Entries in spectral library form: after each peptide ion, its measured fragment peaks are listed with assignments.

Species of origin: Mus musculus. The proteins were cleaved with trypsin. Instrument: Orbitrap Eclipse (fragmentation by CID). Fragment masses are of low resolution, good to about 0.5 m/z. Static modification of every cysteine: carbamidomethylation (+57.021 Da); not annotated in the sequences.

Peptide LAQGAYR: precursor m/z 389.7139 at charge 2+
1. 129.05	2.2
2. 157.07	14.6 "a2 or y1-H2O"
3. 175.07	5.1 "y1"
4. 185.11	39.2 "b2"
5. 244.11	2.5
6. 277.18	2.1
7. 288.61	23.3
8. 289.12	12.9
9. 297.13	4.6
10. 297.65	100.0 "y5(2+)"
11. 298.12	20.0
12. 313.17	28.4 "b3"
13. 314.11	2.2
14. 321.16	3.6 "y2-NH3"
15. 327.05	2.7
16. 333.16	3.8
17. 338.13	7.2 "y2"
18. 351.41	2.1
19. 353.20	2.1 "b4-NH3"
20. 357.30	3.2
21. 357.92	2.7
22. 358.58	2.5
23. 370.18	4.8 "b4"
24. 371.19	9.8
25. 371.86	20.9
26. 372.25	7.3
27. 372.75	2.1
28. 373.19	4.1
29. 374.15	2.3
30. 375.14	2.5
31. 377.44	2.9
32. 378.12	3.6
33. 378.60	6.5
34. 379.16	2.0
35. 380.19	17.9
36. 380.68	21.2 "precursor-H2O(2+)"
37. 381.19	19.8
38. 381.62	5.0
39. 382.09	3.9
40. 383.10	5.2
41. 383.58	8.1
42. 384.18	45.1
43. 384.59	5.9
44. 402.64	6.7
45. 403.13	2.1
46. 409.24	3.5 "y3"
47. 441.21	3.9 "b5"
48. 462.91	4.7
49. 466.21	80.5 "y4"
50. 467.20	8.7 "y4 iso1"
51. 467.56	3.7
52. 467.94	2.8
53. 474.20	2.2
54. 503.25	3.0
55. 536.21	2.1
56. 561.36	4.5
57. 576.27	22.6 "a6 or y5-H2O"
58. 577.31	11.2
59. 578.33	3.5
60. 594.29	98.1 "y5"
61. 595.31	15.3 "y5 iso1"
62. 604.33	2.5 "b6"
63. 665.37	13.2 "y6"
64. 666.29	2.5 "y6 iso1"
P(correct): 99%

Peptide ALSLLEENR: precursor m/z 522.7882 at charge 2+
1. 157.09	5.9
2. 185.08	8.3 "b2"
3. 253.07	6.6
4. 267.00	6.2
5. 272.14	10.2 "b3"
6. 282.05	6.1
7. 283.13	9.9
8. 289.22	13.2 "y2"
9. 367.16	17.9 "b4-H2O"
10. 385.29	18.0 "b4"
11. 400.18	7.8 "y3-H2O"
12. 400.72	15.6
13. 418.19	13.0 "y3"
14. 426.97	14.0
15. 429.14	14.7
16. 430.74	36.3 "y7(2+)"
17. 432.87	6.1
18. 457.77	8.8
19. 459.13	8.5
20. 459.63	13.3
21. 461.04	9.1
22. 470.37	6.5 "a5"
23. 472.63	13.1
24. 473.89	6.0
25. 474.43	12.3
26. 475.01	6.2
27. 478.98	6.1
28. 480.22	8.9 "b5-H2O"
29. 485.20	6.3
30. 487.17	8.1
31. 490.70	12.4
32. 491.28	11.5
33. 496.39	6.3
34. 498.27	37.1 "b5"
35. 498.57	7.2
36. 499.19	6.9
37. 500.41	6.9
38. 503.21	9.9
39. 504.03	12.9
40. 504.57	19.3
41. 505.06	41.1
42. 505.43	12.9
43. 505.96	25.0
44. 506.94	20.1
45. 511.03	8.5
46. 512.77	7.1
47. 513.28	20.8
48. 513.72	100.0 "precursor-H2O(2+)"
49. 514.23	74.1
50. 514.73	22.2
51. 515.60	10.7
52. 516.54	8.9
53. 516.94	12.4
54. 547.24	58.9 "y4"
55. 548.27	8.6 "y4 iso1"
56. 627.42	10.5 "b6"
57. 660.32	42.5 "y5"
58. 661.35	12.2 "y5 iso1"
59. 751.36	9.7
60. 756.30	7.5
61. 773.36	15.6 "y6"
62. 860.43	62.3 "y7"
63. 861.45	13.0 "y7 iso1"
64. 864.41	8.9
P(correct): 99%

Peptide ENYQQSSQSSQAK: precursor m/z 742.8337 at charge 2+
1. 222.09	13.7
2. 281.03	59.0
3. 282.05	14.1
4. 283.09	17.2
5. 310.81	8.1
6. 355.04	15.1
7. 428.96	14.8
8. 430.00	11.1
9. 430.33	7.4
10. 467.01	11.1
11. 467.41	18.3
12. 503.06	29.1
13. 503.96	30.0
14. 505.08	38.6
15. 517.14	10.5 "b4-H2O"
16. 520.19	26.9 "y5"
17. 535.16	8.2 "b4"
18. 578.29	12.7
19. 591.89	15.4
20. 614.99	10.1
21. 619.14	8.7
22. 628.83	11.9
23. 645.28	25.1 "b5-H2O"
24. 647.42	13.4
25. 649.33	8.1
26. 663.35	11.9 "b5"
27. 664.17	17.8
28. 669.29	14.1
29. 676.60	8.9
30. 679.50	8.3
31. 685.12	9.3
32. 688.95	11.2
33. 690.10	8.2
34. 693.55	20.5
35. 694.56	7.9
36. 695.42	11.1
37. 697.21	18.4
38. 698.85	9.2
39. 706.66	8.6
40. 708.28	13.8
41. 708.91	16.5
42. 711.92	8.1
43. 714.35	9.0
44. 716.76	9.2
45. 717.65	10.0
46. 721.97	11.8
47. 723.04	10.3
48. 723.61	7.3
49. 724.06	10.3
50. 724.73	100.0
51. 725.19	41.3
52. 732.29	17.5 "b6-H2O"
53. 733.82	7.7 "precursor-H2O(2+)"
54. 735.31	35.2 "y7"
55. 822.34	38.4 "y8"
56. 889.32	11.5
57. 947.69	8.8
58. 948.31	15.8 "b8-NH3"
59. 950.39	46.3 "y9"
60. 1048.29	10.6
61. 1078.78	11.0
62. 1139.49	7.5 "b10"
63. 1250.40	8.4 "b11-NH3"
64. 1320.49	21.0 "b12-H2O"
P(correct): 99%